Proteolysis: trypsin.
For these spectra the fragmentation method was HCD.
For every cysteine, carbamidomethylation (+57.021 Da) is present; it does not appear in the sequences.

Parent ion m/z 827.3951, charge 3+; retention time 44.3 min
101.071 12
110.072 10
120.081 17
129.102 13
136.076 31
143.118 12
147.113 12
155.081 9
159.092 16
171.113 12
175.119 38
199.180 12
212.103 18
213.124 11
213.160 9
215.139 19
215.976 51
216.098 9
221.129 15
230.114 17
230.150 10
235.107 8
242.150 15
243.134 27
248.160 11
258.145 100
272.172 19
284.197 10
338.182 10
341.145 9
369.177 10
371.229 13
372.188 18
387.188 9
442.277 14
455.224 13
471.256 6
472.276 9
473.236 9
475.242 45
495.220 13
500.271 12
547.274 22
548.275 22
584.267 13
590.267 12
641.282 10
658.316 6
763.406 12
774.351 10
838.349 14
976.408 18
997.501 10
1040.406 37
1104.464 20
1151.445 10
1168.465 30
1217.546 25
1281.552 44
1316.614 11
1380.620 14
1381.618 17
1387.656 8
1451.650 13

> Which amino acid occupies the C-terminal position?
That is arginine (R).

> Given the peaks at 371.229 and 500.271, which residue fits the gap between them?
The observed gap, 129.042, agrees with the residue mass of glutamate (E), 129.043.

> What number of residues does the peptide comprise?
The peptide is 23 residues long.

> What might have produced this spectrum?
SGILEQTGATAAVLQSDTM[Oxidation]DHYR - 99%

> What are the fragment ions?
101.071 is imm Q, 110.072 is imm H, 136.076 is imm Y, 143.118 is int(GI-CO), 171.113 is int(GI), 175.119 is y1, 212.103 is int(QT-H2O), 213.160 is int(VL), 215.139 is int(LE-CO), 216.098 is int(QS), 230.114 is int(QT), 230.150 is a3, 242.150 is int(LQ), 243.134 is int(LE), 258.145 is b3, 284.197 is int(GIL), 338.182 is y2, 371.229 is b4, 472.276 is a5, 475.242 is y3, 500.271 is b5, 590.267 is y4, 641.282 is y10^2, 774.351 is y6-CH4SO, 838.349 is y6, 976.408 is y8-CH4SO, 1040.406 is y8, 1104.464 is y9-CH4SO, 1151.445 is y9-NH3, 1168.465 is y9, 1217.546 is y10-CH4SO, 1281.552 is y10, 1316.614 is y11-CH4SO, 1380.620 is y11, 1381.618 is y11 M+1, 1387.656 is y12-CH4SO, 1451.650 is y12

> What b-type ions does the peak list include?
b3, b4 and b5.

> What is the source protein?
Acidic fibroblast growth factor intracellular-binding protein (FIBP, O43427, Homo sapiens), residues 39 to 61.